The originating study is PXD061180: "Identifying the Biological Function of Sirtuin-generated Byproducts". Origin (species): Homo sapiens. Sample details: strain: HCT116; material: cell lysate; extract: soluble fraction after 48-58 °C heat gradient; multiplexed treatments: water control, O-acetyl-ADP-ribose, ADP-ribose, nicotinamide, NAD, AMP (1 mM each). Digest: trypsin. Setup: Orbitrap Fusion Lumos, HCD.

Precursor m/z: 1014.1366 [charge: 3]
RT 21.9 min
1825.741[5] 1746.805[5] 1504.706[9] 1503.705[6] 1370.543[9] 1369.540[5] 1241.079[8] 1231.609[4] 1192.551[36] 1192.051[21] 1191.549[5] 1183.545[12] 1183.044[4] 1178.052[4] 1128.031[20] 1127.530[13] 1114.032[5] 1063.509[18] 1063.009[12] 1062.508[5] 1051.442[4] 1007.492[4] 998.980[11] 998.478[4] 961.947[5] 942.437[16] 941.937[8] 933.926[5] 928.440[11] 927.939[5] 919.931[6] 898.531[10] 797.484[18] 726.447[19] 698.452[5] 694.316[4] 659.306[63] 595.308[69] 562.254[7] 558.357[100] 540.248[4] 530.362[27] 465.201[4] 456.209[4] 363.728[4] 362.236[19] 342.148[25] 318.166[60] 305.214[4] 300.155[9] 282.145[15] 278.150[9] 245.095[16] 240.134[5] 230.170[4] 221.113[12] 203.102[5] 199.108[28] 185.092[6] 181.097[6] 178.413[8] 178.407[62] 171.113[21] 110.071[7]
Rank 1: (tmtpro)-GPVPAATN(deam)GC(cam)TGDANGHLQEEPPM(ox)PTT
Certainty: 0.85
Alternatives: (tmtpro)-GPVPAATNGC(cam)TGDAN(deam)GHLQEEPPM(ox)PTT (0.05)
Calculated mass: 3039.3875 Da | Matched intensity: 67% | Protein match: Inositol-3-phosphate synthase 1 (ISYNA1, Q9NPH2) | Protein positions: 532-558 | Protein's organism: Homo sapiens | Measured neutral mass: 3039.388 Da
Assignments (first sequence): {"b3": 558.357, "y6-CH4SO": 595.308, "y6": 659.306, "y3": 318.166, "int PT": 199.108, "a3": 530.362, "int PPM(ox)": 342.148, "int PT-CO": 171.113, "b1": 362.236, "b5": 726.447, "b6": 797.484, "b19++ 2nd isotope": 1063.509, "int PM(ox)": 245.095, "b17++ isotope": 942.437, "y2": 221.113, "b19++ isotope": 1063.009, "b7": 898.531, "y3-H2O": 300.155, "b13 isotope": 1504.706, "b17++": 941.937, "imm H": 110.071, "y5": 562.254, "int PT-H2O": 181.097, "b13": 1503.705, "y2-H2O": 203.102, "a5": 698.452, "int PAA": 240.134, "b19++": 1062.508, "b21++": 1191.549, "b18++": 998.478, "int PAATN(deam)": 456.209, "int PPM(ox)PT": 540.248, "b21-NH3++": 1183.044, "y4": 465.201, "intact tag": 305.214}